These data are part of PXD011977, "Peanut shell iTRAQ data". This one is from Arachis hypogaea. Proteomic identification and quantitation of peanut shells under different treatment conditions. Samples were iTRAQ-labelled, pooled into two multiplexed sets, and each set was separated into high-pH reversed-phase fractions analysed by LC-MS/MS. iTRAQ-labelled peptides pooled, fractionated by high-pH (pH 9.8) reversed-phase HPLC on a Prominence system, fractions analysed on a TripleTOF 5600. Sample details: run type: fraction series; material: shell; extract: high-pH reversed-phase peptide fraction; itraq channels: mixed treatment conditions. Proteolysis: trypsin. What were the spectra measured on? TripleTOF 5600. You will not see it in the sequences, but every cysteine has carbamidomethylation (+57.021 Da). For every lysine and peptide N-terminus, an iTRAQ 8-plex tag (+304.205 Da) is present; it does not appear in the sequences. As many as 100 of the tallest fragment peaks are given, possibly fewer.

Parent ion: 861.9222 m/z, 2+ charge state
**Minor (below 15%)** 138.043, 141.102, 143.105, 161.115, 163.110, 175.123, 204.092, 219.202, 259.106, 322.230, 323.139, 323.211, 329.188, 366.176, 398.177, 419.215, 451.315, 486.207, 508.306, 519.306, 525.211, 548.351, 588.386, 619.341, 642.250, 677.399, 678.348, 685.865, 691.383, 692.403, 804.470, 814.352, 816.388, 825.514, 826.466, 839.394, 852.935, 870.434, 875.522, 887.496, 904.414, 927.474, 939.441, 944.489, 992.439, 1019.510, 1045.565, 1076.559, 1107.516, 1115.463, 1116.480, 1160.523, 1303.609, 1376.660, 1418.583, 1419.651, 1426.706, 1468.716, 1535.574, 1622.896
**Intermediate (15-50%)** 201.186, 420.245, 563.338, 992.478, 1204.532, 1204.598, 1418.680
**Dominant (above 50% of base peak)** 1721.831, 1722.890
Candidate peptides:
#1 DVPDANEDFQLR: 99%
Modified residues: only the fixed ones
Theoretical neutral mass: 1721.8527 Da
Precursor error: -13.3 ppm
Bond coverage: 6 of 11
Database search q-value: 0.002
Precursor neutral mass: 1721.830 Da
Order not fixed by the main ion series: A5-E7, F9-R12
Labelled peaks: b1 = 420.245; b2 = 519.306; y4 = 563.338; y5 = 678.348; precursor-H2O^2 = 852.935; y7-NH3 = 904.414; y8 = 992.478; y9 = 1107.516; b8 = 1160.523; y11 = 1303.609